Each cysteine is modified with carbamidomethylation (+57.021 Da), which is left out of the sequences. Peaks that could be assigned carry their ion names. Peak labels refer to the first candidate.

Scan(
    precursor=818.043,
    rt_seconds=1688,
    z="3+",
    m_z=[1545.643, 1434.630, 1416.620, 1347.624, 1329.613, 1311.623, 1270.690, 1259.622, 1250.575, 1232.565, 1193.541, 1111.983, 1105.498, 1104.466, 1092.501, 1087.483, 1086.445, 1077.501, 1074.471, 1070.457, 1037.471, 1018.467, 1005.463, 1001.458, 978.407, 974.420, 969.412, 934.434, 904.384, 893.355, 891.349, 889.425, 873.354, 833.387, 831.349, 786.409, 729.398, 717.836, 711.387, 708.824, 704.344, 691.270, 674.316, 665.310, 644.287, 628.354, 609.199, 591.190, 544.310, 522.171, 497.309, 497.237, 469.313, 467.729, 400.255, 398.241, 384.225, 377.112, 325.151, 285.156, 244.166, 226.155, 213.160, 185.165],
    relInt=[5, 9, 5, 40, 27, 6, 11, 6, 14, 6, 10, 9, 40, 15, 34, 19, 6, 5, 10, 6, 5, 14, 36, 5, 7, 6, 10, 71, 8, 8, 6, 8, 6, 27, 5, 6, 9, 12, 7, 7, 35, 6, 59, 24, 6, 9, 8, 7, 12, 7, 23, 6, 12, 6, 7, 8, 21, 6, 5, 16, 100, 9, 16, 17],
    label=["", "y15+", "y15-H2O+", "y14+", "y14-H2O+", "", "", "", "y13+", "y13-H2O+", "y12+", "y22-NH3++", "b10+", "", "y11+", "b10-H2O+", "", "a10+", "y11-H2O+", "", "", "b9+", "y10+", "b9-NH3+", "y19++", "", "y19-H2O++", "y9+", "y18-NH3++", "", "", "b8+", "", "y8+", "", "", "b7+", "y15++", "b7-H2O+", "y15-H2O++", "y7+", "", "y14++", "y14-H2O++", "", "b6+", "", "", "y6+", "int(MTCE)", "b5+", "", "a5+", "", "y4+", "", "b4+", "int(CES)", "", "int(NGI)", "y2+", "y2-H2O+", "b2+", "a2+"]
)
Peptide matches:
1) IVNGIMTCESPGTSATECGSGVPK (prob. 99%)
Modified residues: only the fixed ones | Calculated mass: 2451.1080 Da | Share of listed intensity explained: 85% | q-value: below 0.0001 | Source protein: Bacterial extracellular solute-binding protein (FEAC_09250, A0A0D8FVB3) | Position in protein: 421-444 | Taxon: Ferrimicrobium acidiphilum | Precursor neutral mass: 2451.107 Da

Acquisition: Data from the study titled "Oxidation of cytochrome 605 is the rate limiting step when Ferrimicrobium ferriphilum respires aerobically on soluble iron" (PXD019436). Organism(s): Ferrimicrobium acidiphilum DSM 19497. Recorded for this sample: strain: DSM 19497; material: cells. The protein sample was treated with trypsin for digestion. MS instrument: Orbitrap Fusion | fragmentation: HCD.